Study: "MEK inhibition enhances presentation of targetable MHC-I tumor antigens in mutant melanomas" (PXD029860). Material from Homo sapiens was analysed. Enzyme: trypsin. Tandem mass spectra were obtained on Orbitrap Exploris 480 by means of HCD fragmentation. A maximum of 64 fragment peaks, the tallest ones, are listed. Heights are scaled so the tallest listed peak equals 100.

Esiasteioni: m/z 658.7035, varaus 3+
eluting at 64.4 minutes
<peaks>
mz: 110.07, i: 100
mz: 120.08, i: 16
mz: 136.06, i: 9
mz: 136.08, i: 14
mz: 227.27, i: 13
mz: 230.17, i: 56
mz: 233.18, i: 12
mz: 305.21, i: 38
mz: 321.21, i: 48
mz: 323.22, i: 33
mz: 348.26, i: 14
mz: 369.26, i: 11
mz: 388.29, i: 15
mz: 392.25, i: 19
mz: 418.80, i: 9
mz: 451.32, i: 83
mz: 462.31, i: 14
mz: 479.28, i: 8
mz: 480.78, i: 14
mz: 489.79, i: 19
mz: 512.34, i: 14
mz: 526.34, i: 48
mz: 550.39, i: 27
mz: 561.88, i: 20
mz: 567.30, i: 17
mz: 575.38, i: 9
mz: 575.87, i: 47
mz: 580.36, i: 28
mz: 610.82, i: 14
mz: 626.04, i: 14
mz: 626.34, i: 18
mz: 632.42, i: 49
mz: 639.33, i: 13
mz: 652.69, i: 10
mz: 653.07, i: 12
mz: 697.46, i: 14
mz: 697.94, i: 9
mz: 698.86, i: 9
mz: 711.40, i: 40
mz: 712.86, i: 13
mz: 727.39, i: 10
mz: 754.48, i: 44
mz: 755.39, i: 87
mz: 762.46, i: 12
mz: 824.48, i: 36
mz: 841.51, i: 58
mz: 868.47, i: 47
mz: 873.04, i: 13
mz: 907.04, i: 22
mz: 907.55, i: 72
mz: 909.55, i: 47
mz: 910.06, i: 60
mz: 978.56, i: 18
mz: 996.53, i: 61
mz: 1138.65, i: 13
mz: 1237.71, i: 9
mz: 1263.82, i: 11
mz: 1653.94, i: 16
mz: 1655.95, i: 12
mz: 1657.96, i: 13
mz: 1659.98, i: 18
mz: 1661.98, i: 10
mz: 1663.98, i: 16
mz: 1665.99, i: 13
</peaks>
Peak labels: y_1 (451.32) | y_2 (550.39) | y_3 (697.46) | y_4 (754.48) | y_5 (841.51) | y_6 (978.56) | y_6++ (489.79) | b_1 (392.25) | b_2 (479.28) | b_3 (626.34) | b_4 (755.39) | b_5 (868.47) | b_6 (996.53) | b_7++ (567.30) | b_8++ (610.82) | b_9++ (639.33) | b_10++ (712.86) | y_5-NH3 (824.48) | y_6-H2O++ (480.78) | a_4 (727.39) | p-H2O+++ (652.69) | immonium H (110.07) | immonium F (120.08) | tag ion (305.21)
Candidate: (tmtpro)-SSFEIQHSGFVK(tmtpro) - confident
Error: +1.0 ppm | Bonds covered: 11 of 11 | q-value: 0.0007 | Measured neutral mass: 1973.089 Da | Termini: one end was not made by the enzyme | Stretches of unproven order: none